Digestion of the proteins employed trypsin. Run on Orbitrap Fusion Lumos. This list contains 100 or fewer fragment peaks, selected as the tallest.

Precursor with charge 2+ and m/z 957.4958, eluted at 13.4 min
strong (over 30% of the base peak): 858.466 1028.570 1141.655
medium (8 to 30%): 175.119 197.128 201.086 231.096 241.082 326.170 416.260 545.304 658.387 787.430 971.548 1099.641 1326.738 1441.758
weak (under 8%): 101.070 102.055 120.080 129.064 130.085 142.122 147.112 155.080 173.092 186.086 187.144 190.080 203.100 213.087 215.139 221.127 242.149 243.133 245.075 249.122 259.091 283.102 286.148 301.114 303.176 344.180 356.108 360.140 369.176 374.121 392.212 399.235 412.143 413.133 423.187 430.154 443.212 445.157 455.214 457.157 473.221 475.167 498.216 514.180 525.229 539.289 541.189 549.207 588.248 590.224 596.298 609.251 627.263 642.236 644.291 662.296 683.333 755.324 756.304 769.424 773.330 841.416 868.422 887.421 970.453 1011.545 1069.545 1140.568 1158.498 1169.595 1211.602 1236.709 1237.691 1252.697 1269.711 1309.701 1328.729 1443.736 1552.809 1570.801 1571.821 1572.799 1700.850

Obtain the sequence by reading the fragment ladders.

The precursor is at m/z 957.4958, its charge is 2+, and its neutral mass is 1912.977 Da.

y series | from C-terminus | start H2O + H+ (19.018):
y1 175.119: +156.101 = R
y2 303.176: +128.057 = Q
y3 416.260: +113.084 = L/I
y4 545.304: +129.044 = E
y5 658.387: +113.083 = L/I
y6 787.430: +129.043 = E
y7 858.466: +71.036 = A
y8 971.548: +113.082 = L/I
y9 1028.570: +57.022 = G
y10 1141.655: +113.085 = L/I
y11 1269.711: +128.056 = Q
y12 1326.738: +57.027 = G
y13 1441.758: +115.020 = D
y14 1570.801: +129.043 = E
Spacing between the final y ion and MH+: 343.18 = a gap (residues unknown)

From a start of one proton (1.007), the b ions read from the N-terminal end:
b2 215.139: +214.132 = possibly L/I + T (order not shown)
b3 344.180: +129.041 = E
b4 473.221: +129.041 = E
b5 588.248: +115.027 = D
b7 773.330: +185.082 = possibly A + N, or G + Q (order not shown)

That gives <gap 214.132>EEDGQLGLAELELQR; these steps do not settle the rest. Any L could be I.

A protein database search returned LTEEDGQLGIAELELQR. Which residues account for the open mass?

LT weighs 214.132, for the gap of 214.132.
Its calculated mass is 1912.974 Da, and the precursor gives 1912.977.

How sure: almost certain, 99%
Ions assigned: 101.070: immonium Q | 102.055: immonium E | 173.092: internal-AE-CO | 175.119: y1 | 186.086: internal-GQ | 187.144: a2 | 197.128: b2-H2O | 201.086: internal-AE | 203.100: internal-TE-CO | 213.087: internal-TE-H2O | 215.139: b2 | 231.096: internal-TE | 241.082: internal-EE-H2O | 242.149: internal-QL | 243.133: internal-EL | 245.075: internal-ED | 259.091: internal-EE | 286.148: y2-NH3 | 301.114: internal-DGQ | 303.176: y2 | 326.170: b3-H2O | 344.180: b3 | 356.108: internal-EED-H2O | 360.140: internal-TEE | 374.121: internal-EED | 399.235: y3-NH3 | 416.260: y3 | 430.154: internal-EDGQ | 443.212: internal-AELE | 455.214: b4-H2O | 473.221: b4 | 475.167: internal-TEED | 545.304: y4 | 588.248: b5 | 627.263: b6-H2O | 658.387: y5 | 755.324: b7-H2O | 756.304: b7-NH3 | 769.424: y6-H2O | 773.330: b7 | 787.430: y6 | 841.416: y15-H2O 2+ | 858.466: y7 | 971.548: y8 | 1011.545: y9-NH3 | 1028.570: y9 | 1141.655: y10 | 1252.697: y11-NH3 | 1269.711: y11 | 1309.701: y12-NH3 | 1326.738: y12 | 1441.758: y13 | 1570.801: y14